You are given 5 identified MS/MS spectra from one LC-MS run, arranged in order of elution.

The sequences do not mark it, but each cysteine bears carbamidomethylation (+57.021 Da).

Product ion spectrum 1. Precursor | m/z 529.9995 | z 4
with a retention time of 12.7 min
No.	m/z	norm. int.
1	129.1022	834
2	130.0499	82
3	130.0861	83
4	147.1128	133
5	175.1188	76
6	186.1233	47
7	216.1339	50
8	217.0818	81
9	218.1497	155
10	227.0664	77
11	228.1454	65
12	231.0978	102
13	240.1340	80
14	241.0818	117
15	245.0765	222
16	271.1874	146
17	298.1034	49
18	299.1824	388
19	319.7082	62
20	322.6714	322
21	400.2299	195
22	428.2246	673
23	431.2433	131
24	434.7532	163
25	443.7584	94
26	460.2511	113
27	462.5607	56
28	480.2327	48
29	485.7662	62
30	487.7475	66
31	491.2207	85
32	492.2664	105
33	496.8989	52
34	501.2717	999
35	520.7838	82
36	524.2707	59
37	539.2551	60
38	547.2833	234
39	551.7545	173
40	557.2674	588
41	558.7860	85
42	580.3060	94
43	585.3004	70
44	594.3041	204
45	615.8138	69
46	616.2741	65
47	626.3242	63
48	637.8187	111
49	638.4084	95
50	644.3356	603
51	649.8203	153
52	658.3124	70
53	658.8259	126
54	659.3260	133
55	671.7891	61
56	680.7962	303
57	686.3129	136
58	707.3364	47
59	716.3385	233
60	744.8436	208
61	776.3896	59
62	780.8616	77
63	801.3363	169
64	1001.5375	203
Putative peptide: RAAEEEDEADPKRQKTEN[Deamidated]
Confidence: 0.95
Modifications: deamidation on N18
Chemical formula: C84H137N27O37
Calculated mass: 2115.9669 Da
Peak assignments: {"b2": 228.1454, "TE internal": 231.0978, "y2-H2O": 245.0765, "a3": 271.1874, "b3": 299.1824, "a4": 400.2299, "b4": 428.2246, "y8-H2O^2": 492.2664, "y8^2": 501.2717, "b5-H2O": 539.2551, "b5": 557.2674, "y9^2": 558.7860, "y10-H2O^2": 585.3004, "y10^2": 594.3041, "PKRQK internal": 638.4084, "y11-H2O^2": 649.8203, "a6": 658.3124, "y11^2": 658.8259, "y11^2+i": 659.3260, "b6": 686.3129, "y12-H2O^2": 707.3364, "y12^2": 716.3385, "y6": 776.3896, "y13^2": 780.8616, "b7": 801.3363, "y8": 1001.5375}

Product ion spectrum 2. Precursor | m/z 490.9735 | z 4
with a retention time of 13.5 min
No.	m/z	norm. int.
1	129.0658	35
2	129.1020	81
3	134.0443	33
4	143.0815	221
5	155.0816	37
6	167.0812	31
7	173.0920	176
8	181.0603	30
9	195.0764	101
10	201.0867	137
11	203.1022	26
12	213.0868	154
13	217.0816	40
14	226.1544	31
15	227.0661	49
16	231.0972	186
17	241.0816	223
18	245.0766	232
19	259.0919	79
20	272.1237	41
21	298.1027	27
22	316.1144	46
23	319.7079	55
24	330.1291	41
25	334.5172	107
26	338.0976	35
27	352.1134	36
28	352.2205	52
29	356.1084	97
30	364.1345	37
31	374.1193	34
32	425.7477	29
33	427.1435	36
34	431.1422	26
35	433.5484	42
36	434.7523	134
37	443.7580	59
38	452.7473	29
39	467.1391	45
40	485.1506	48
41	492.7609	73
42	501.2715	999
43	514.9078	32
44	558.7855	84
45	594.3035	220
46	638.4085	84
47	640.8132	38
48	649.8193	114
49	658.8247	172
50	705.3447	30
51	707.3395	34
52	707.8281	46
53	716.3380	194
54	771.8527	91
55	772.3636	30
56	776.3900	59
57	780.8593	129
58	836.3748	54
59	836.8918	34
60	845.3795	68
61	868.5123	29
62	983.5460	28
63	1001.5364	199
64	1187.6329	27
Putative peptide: AAEEEDEADPKRQKTEN[Deamidated]
Confidence: 0.99
Modifications: deamidation on N17
Chemical formula: C78H125N23O36
Calculated mass: 1959.8658 Da
Peak assignments: {"y1": 134.0443, "b2": 143.0815, "AE-CO internal": 173.0920, "AE internal": 201.0867, "TE-CO internal": 203.1022, "DP internal": 213.0868, "PK internal": 226.1544, "TE internal": 231.0972, "EE-H2O internal": 241.0816, "y2-H2O": 245.0766, "EE internal": 259.0919, "b3": 272.1237, "DEA-H2O internal": 298.1027, "DEA internal": 316.1144, "AEE internal": 330.1291, "y8^3": 334.5172, "EED-H2O internal": 356.1084, "y3": 364.1345, "EED internal": 374.1193, "DEAD internal": 431.1422, "y7^2": 452.7473, "y8-NH3^2": 492.7609, "y8^2": 501.2715, "y9^2": 558.7855, "y10^2": 594.3035, "PKRQK internal": 638.4085, "y11-H2O^2": 649.8193, "y11^2": 658.8247, "y12-H2O^2": 707.3395, "y12-NH3^2": 707.8281, "y12^2": 716.3380, "y13-H2O^2": 771.8527, "y6": 776.3900, "y13^2": 780.8593, "y14-H2O^2": 836.3748, "y14^2": 845.3795, "y8": 1001.5364}

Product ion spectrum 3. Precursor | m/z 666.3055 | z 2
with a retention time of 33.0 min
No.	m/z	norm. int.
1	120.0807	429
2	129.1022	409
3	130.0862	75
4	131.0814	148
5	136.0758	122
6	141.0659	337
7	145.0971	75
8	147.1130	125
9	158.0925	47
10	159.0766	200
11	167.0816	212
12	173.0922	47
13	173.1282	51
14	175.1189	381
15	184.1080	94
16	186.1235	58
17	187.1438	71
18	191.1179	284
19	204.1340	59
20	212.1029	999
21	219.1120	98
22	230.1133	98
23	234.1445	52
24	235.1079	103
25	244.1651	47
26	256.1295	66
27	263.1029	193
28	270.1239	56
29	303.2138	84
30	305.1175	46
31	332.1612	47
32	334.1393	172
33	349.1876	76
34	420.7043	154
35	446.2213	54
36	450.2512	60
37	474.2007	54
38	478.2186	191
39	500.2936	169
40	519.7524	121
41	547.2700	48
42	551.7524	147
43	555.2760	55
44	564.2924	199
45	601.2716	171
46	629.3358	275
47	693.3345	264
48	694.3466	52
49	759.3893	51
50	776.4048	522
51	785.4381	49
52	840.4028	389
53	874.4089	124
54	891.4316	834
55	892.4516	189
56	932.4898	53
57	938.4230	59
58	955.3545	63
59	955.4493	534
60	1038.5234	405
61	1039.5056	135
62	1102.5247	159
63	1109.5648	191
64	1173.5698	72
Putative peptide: GTAFDFENM[Oxidation]KR
Confidence: 0.99
Modifications: oxidation on M9
Chemical formula: C57H86N16O19S
Calculated mass: 1330.5976 Da
Peak assignments: {"imm. F": 120.0807, "a2": 131.0814, "b2-H2O": 141.0659, "TA-CO internal": 145.0971, "y1-NH3": 158.0925, "b2": 159.0766, "TA internal": 173.0922, "y1": 175.1189, "AF-CO internal": 191.1179, "b3-H2O": 212.1029, "AF internal": 219.1120, "b3": 230.1133, "FD-CO internal": 235.1079, "FD internal": 263.1029, "y2": 303.2138, "AFD internal": 334.1393, "y6^2": 420.7043, "y7-CH4SO^2": 446.2213, "y3": 450.2512, "b5-H2O": 474.2007, "y7^2": 478.2186, "y4-CH4SO": 500.2936, "y8-CH4SO^2": 519.7524, "y4-NH3": 547.2700, "y8^2": 551.7524, "y4": 564.2924, "y5-CH4SO": 629.3358, "y5": 693.3345, "y6-CH4SO": 776.4048, "y6": 840.4028, "y7-CH4SO": 891.4316}

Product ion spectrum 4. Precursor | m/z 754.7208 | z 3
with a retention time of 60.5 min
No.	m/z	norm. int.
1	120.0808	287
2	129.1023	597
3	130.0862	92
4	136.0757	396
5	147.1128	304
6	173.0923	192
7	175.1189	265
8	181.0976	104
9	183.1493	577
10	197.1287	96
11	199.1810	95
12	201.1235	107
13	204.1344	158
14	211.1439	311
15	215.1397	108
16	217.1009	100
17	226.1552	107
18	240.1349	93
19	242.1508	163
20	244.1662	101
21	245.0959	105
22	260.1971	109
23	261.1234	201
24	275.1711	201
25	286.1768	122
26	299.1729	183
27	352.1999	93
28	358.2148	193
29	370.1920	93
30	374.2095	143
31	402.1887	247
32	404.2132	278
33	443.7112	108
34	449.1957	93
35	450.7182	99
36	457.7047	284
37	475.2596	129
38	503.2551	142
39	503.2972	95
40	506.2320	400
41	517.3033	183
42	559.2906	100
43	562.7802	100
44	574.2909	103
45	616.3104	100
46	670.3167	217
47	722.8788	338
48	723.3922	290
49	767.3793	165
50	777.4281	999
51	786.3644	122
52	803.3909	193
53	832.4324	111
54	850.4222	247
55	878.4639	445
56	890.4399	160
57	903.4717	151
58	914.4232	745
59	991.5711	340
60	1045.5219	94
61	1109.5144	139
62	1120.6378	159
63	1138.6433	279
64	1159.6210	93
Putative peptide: M[Oxidation]PPKGDSGQPLFLTPYIEAGK
Confidence: 0.99
Modifications: oxidation on M1
Chemical formula: C103H160N24O31S
Calculated mass: 2261.1402 Da
Peak assignments: {"imm. F": 120.0808, "y1-H2O": 129.1023, "y1-NH3": 130.0862, "imm. Y": 136.0757, "y1": 147.1128, "b2-CH4SO": 181.0976, "y2": 204.1344, "a2": 217.1009, "b2": 245.0959, "y3": 275.1711, "PLF internal": 358.2148, "PYI internal": 374.2095, "y4": 404.2132, "b9-NH3^2": 449.1957, "b9^2": 457.7047, "b10^2": 506.2320, "y5": 517.3033, "b11^2": 562.7802, "PYIEA internal": 574.2909, "y8": 878.4639}

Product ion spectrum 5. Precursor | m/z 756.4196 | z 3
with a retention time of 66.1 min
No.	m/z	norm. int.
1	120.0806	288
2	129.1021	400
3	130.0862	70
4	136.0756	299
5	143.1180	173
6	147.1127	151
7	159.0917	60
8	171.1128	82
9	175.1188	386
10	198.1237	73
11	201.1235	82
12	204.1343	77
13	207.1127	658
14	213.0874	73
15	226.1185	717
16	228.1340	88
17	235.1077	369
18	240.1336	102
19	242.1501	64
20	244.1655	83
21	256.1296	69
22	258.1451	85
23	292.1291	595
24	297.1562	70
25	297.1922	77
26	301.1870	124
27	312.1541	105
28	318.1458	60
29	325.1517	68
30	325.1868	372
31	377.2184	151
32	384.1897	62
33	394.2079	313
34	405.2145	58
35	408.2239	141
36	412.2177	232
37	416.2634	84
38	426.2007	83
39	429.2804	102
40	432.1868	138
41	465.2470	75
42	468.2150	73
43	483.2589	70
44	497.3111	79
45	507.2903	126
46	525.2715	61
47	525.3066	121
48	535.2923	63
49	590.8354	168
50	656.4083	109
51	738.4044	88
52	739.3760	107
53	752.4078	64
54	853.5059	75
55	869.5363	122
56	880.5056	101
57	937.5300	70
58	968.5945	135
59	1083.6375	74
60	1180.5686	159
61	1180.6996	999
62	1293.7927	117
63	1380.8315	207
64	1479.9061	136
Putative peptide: SFGISAPQVSIPDVNVNLKGPK
Confidence: 0.99
Modifications: none
Chemical formula: C102H167N27O31
Calculated mass: 2266.2321 Da
Peak assignments: {"imm. F": 120.0806, "y1-H2O": 129.1021, "y1-NH3": 130.0862, "y1": 147.1127, "a2": 207.1127, "b2": 235.1077, "GIS-H2O internal": 240.1336, "y2": 244.1655, "SAP internal": 256.1296, "GIS internal": 258.1451, "b3": 292.1291, "APQ internal": 297.1562, "y3": 301.1870, "PDV internal": 312.1541, "PQV internal": 325.1868, "a4": 377.2184, "SAPQ internal": 384.1897, "b4": 405.2145, "PQVS internal": 412.2177, "PDVN internal": 426.2007, "y4": 429.2804, "PQVSI internal": 525.3066, "y11^2": 590.8354, "y6": 656.4083, "y9": 968.5945}

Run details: The biological material was derived from Homo sapiens. Peptide fragmentation: HCD.